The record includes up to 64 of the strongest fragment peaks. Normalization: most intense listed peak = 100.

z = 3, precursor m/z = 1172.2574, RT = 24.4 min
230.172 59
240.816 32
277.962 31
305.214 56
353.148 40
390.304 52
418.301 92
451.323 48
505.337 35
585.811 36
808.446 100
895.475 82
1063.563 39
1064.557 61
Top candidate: [+304.2071]-LSSSESPAPDTGSSAASGEADTSRPGTQQK[+304.2071]
Match confidence: 60%
Observed mass: 3513.750 Da
Assignments:
* 305.214 = intact tag
* 390.304 = a1+
* 418.301 = b1+
* 451.323 = y1+
* 505.337 = b2+
* 808.446 = b5+
* 895.475 = b6+
* 1063.563 = b8+

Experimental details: In terms of species, the sample is from Mus musculus. Sample details: material: medial prefrontal cortex. The digestion used trypsin. Mass spectrometer: Orbitrap Fusion Lumos.